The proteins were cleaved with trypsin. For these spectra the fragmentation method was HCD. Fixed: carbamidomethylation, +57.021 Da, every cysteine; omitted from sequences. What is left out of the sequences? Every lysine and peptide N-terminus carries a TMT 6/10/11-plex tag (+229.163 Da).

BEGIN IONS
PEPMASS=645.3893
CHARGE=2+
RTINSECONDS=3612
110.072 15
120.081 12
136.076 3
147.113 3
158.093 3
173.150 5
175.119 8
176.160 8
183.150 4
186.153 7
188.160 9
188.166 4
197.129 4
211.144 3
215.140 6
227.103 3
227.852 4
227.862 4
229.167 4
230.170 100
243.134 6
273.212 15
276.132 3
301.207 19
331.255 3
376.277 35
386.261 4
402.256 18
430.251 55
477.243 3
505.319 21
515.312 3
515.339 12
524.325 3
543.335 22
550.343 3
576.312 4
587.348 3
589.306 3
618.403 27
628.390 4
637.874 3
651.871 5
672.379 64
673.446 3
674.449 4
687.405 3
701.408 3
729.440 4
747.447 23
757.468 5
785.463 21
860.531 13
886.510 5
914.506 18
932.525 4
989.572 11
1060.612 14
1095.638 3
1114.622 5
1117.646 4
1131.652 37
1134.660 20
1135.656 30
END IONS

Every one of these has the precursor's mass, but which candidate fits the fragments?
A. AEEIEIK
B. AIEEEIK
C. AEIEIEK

Choice C (AEIEIEK).

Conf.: 0.99
What each peak is:
- 215.140: EI-CO internal
- 230.170: cleaved tag
- 243.134: EI internal
- 273.212: a(1)
- 301.207: b(1)
- 376.277: y(1)
- 402.256: a(2)
- 430.251: b(2)
- 505.319: y(2)
- 515.339: a(3)
- 543.335: b(3)
- 618.403: y(3)
- 672.379: b(4)
- 729.440: y(4)-H2O
- 747.447: y(4)
- 757.468: a(5)
- 785.463: b(5)
- 860.531: y(5)
- 886.510: a(6)
- 914.506: b(6)
- 989.572: y(6)